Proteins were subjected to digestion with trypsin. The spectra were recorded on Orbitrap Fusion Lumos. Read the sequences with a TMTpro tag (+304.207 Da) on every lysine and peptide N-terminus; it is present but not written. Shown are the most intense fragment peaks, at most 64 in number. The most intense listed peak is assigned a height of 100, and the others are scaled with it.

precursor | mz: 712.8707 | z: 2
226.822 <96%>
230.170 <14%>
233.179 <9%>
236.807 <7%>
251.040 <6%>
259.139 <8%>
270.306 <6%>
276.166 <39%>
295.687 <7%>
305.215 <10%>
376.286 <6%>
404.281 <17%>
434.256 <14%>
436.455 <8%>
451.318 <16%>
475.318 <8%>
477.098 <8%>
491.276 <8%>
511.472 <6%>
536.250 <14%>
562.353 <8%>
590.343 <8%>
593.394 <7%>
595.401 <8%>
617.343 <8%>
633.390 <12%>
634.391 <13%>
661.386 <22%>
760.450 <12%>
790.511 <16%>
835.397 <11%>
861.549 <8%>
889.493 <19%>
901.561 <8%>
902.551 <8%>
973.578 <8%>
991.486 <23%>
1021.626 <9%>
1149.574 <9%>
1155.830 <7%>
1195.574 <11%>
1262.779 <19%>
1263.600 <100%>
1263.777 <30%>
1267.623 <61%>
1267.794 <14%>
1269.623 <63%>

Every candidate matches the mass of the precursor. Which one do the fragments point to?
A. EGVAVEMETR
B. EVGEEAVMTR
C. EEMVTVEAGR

A, namely EGVAVEMETR. Ion matches (b and y): 11 for A, 6 for B and 2 for C.

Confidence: confident
Labelled peaks: y2+ = 276.166, y4+ = 536.250, y7+ = 835.397, y9+ = 991.486, b1+ = 434.256, b2+ = 491.276, b3+ = 590.343, b4+ = 661.386, b5+ = 760.450, b6+ = 889.493, b8+ = 1149.574, y2-NH3+ = 259.139, a3+ = 562.353, a4+ = 633.390, intact tag = 305.215